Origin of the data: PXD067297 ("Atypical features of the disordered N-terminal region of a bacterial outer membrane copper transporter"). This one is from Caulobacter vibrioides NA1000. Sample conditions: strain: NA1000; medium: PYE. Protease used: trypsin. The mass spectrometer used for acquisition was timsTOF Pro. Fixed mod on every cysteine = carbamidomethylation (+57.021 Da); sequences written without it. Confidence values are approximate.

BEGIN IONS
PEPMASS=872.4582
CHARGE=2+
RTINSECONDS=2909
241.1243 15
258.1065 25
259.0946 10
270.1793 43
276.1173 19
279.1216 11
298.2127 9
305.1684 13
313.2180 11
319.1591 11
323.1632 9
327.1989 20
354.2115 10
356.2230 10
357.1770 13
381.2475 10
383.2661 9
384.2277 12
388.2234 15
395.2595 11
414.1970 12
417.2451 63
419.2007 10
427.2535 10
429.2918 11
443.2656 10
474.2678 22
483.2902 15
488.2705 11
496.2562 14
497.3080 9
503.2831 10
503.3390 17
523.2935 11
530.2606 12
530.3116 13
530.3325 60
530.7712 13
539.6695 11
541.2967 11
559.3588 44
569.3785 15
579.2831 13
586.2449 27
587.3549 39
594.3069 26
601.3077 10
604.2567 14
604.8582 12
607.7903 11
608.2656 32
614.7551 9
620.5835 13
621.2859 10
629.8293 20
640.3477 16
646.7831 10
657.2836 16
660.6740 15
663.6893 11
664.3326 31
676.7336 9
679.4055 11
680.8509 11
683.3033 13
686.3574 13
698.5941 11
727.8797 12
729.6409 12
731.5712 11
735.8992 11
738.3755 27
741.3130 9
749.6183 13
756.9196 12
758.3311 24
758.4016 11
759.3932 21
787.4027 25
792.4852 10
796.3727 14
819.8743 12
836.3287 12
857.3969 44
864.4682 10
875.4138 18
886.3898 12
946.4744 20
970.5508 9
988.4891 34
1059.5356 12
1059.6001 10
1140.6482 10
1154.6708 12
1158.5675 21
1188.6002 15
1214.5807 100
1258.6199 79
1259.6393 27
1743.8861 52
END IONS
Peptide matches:
  GIVFIGPNPGAISAMGDK (85%)
Elemental formula: C78H126N20O23S
Monoisotopic mass: 1742.9025 Da
Error: -0.4 ppm
Protein: propionyl-CoA carboxylase (CCNA_02261, A0A0H3CA85)
Protein positions: 99-116
Neutral mass: 1742.902 Da
Specificity: one end was not made by the enzyme
Order not shown by the fragments: G1-I2, P7-N8, P9-I12, S13-M15, G16-K18
Explained peaks:
y3 319.16
y6 608.27
y10 946.47
y12^2+ 579.28
y13 1214.58
y13^2+ 607.79
y14^2+ 664.33
y16^2+ 787.40
b3 270.18
b4 417.25
b5 530.33
b6 587.35
a6 559.36